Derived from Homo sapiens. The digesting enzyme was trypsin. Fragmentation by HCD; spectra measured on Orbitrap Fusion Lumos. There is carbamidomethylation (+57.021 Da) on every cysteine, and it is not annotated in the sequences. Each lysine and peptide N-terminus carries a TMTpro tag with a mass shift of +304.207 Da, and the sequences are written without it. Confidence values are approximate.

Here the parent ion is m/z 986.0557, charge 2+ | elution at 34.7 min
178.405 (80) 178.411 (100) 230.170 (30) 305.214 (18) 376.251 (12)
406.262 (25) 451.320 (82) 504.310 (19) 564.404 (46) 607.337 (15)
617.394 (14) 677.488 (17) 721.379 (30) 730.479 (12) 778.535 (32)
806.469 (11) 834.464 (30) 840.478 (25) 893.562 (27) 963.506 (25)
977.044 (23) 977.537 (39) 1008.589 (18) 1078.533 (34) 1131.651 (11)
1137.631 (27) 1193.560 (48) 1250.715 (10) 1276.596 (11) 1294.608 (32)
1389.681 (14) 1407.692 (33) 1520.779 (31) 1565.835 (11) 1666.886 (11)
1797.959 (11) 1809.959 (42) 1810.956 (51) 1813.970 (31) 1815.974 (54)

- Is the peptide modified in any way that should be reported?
  Modifications to report: none.

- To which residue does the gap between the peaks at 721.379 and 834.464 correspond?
  A residue mass of 113.084, that of leucine or isoleucine (L/I), matches the observed gap of 113.085.

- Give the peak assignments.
  451.32 (y1); 564.40 (y2); 677.49 (y3); 778.54 (y4); 893.56 (y5); 1008.59 (y6); 1137.63 (y7); 1250.72 (y8); 1565.84 (y11); 406.26 (b1); 607.34 (b3); 721.38 (b4); 834.46 (b5); 963.51 (b6); 1078.53 (b7); 1193.56 (b8); 1294.61 (b9); 1407.69 (b10); 1520.78 (b11); 1276.60 (b9-H2O); 1389.68 (b10-H2O); 806.47 (a5); 977.04 (precursor-H2O++); 977.54 (precursor-NH3++); 305.21 (tag ion)

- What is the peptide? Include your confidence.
  TSNNIEDDTILK
Confidence: fairly high, 90%

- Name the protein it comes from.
  Erythroid differentiation-related factor 1 (EDRF1, Q3B7T1), residues 1181 to 1192.

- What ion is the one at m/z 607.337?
  m/z 607.337 is labelled b3, which refers to the first 3 residues (TSN), charge 1+.